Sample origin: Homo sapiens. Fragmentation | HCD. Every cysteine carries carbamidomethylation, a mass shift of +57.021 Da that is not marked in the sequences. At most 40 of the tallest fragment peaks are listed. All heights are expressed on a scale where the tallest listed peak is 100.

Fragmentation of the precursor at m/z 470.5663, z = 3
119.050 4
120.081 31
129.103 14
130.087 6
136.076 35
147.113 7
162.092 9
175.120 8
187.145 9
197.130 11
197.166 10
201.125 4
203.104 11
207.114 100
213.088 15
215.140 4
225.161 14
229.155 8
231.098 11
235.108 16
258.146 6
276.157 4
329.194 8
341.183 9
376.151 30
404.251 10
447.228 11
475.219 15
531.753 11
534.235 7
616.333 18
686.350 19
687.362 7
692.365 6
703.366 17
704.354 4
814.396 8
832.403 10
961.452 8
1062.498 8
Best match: SFLTEESPDKEK 99%
Mods: none | Chemical formula: C61H96N14O24 | Precursor mass error: +3.5 ppm | Bond coverage: 9 of 11 | From protein: Rho guanine nucleotide exchange factor 35 (ARHGEF35, A5YM69) | Order taken from the database: S1-F2, P8-D9
Peak labels:
207.114: a2
120.081: immonium F
616.333: y5
703.366: y6
235.108: b2
213.088: int. PD
129.103: y1-H2O
197.130: int. LT-H2O
231.098: int. TE
531.753: y9 2+
203.104: int. TE-CO
832.403: y7
404.251: y3
187.145: int. LT-CO
341.183: int. PDK
814.396: y7-H2O
961.452: y8
1062.498: y9
147.113: y1
258.146: y2-H2O
130.087: y1-NH3
276.157: y2
215.140: int. LT